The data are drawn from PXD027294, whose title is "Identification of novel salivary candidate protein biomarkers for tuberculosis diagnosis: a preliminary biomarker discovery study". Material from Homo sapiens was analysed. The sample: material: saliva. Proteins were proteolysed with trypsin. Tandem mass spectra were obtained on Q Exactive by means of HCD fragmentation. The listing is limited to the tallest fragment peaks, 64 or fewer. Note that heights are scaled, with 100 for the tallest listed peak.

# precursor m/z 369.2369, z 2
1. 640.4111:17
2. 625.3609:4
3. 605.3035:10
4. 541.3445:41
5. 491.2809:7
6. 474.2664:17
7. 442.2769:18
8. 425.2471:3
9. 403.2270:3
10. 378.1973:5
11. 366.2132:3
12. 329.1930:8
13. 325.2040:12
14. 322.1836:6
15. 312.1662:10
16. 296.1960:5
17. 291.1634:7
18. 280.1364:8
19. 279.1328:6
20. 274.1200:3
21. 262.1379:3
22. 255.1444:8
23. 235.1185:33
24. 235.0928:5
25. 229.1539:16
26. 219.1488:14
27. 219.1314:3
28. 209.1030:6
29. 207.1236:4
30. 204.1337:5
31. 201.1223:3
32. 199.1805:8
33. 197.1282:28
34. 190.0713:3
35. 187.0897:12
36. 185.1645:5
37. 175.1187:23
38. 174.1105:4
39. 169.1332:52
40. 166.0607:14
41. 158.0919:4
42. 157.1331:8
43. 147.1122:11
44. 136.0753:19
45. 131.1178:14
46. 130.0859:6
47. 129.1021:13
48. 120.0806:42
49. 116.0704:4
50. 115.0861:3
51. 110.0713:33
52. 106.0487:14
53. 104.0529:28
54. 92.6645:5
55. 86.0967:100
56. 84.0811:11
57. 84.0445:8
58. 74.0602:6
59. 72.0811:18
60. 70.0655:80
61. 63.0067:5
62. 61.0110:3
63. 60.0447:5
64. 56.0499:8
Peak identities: {"y1 +R": 175.1187, "y3 +GP": 329.1930, "y4 +L": 442.2769, "y5 +V": 541.3445, "y6 +V": 640.4111, "b2 +PV": 197.1282, "b3 +V": 296.1960, "y1-NH3": 158.0919, "y2-NH3": 255.1444, "y3-NH3": 312.1662, "y4-NH3": 425.2471, "a2": 169.1332, "Imm-P": 70.0655, "Imm-V": 72.0811, "Imm-L/I": 86.0967}
Putative IDs:
  PVVLGPR (firm, 98%)
PTMs: none
Precursor error: -0.4 ppm
Matched intensity: 46%
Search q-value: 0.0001
Protein match: Kallikrein-10 (KLK10, O43240)
Species: Homo sapiens
Precursor neutral mass: 736.459 Da